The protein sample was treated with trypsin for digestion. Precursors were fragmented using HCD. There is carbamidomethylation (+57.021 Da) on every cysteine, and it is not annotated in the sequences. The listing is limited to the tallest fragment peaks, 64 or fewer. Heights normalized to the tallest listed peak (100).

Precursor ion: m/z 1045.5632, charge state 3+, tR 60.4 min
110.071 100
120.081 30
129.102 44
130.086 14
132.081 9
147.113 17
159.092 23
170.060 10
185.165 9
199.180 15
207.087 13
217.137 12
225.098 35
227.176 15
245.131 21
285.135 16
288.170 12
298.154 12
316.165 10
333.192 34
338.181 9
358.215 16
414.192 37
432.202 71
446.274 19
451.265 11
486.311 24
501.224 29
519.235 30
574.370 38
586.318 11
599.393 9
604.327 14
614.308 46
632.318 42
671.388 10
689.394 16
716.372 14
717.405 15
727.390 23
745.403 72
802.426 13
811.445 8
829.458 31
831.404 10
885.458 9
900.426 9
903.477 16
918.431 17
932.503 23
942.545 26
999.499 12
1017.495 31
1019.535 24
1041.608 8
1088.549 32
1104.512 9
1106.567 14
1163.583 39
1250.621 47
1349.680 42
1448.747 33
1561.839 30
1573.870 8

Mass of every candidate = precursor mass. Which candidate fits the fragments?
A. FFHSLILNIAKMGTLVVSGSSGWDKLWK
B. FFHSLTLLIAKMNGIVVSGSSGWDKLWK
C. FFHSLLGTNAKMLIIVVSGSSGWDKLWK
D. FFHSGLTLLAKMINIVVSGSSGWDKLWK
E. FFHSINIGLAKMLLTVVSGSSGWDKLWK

Answer: C, FFHSLLGTNAKMLIIVVSGSSGWDKLWK.

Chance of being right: 99%
Peak labels: y1 = 147.113; y2 = 333.192; y3 = 446.274; y4 = 574.370; y5 = 689.394; y7 = 932.503; y8 = 1019.535; y9 = 1106.567; y10 = 1163.583; y11 = 1250.621; y12 = 1349.680; y13 = 1448.747; y14 = 1561.839; b3 = 432.202; b4 = 519.235; b5 = 632.318; b6 = 745.403; b7 = 802.426; b8 = 903.477; b10 = 1088.549; b14 = 1573.870; y1-H2O = 129.102; y1-NH3 = 130.086; y2-NH3 = 316.165; y5-H2O = 671.388; y13-NH3^2 = 716.372; y15-NH3^2 = 829.458; b3-H2O = 414.192; b4-H2O = 501.224; b5-H2O = 614.308; b6-H2O = 727.390; b8-H2O = 885.458; b9-H2O = 999.499; a5 = 604.327; a6 = 717.405; internal-LL-CO = 199.180; internal-HS-H2O = 207.087; internal-ML-CO = 217.137; internal-HS = 225.098; internal-LL = 227.176; internal-ML = 245.131; internal-FH = 285.135; internal-HSL = 338.181; internal-MLI = 358.215; internal-HSLL = 451.265; internal-KMLI = 486.311; immonium H = 110.071; immonium F = 120.081; immonium W = 159.092